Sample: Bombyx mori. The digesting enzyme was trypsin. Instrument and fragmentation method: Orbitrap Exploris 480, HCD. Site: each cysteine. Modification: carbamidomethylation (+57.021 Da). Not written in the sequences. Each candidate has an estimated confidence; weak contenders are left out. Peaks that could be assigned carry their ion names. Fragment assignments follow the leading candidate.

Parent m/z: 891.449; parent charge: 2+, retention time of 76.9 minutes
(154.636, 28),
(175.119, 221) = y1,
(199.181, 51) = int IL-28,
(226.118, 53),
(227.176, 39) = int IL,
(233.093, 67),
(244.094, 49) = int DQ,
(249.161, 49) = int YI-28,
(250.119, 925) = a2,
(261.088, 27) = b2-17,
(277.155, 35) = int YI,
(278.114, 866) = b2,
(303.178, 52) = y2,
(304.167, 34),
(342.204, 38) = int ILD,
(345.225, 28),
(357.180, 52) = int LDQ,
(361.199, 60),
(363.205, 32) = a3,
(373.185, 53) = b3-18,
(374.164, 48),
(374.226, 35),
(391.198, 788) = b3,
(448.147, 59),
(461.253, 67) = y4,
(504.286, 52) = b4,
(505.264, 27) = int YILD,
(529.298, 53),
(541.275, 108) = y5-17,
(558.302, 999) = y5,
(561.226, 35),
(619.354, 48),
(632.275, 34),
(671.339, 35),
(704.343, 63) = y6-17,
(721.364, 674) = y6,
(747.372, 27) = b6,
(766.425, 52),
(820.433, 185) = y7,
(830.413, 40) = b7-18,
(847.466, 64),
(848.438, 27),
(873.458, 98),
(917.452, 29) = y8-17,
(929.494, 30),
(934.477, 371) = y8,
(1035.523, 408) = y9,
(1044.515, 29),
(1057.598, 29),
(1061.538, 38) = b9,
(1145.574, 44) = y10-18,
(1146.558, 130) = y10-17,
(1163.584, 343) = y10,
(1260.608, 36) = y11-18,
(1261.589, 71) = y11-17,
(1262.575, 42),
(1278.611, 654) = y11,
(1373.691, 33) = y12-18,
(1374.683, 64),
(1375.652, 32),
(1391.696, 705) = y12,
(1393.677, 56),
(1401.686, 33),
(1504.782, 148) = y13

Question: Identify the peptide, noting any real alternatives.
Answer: NYILDQTNVYPSAQR, 99%

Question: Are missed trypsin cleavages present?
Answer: Zero missed sites.

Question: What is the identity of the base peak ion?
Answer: m/z 558.302, ion y5, the last 5 residues (PSAQR), charge 1+.

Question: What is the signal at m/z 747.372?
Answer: m/z 747.372 is labelled b6, which refers to the first 6 residues (NYILDQ), charge 1+.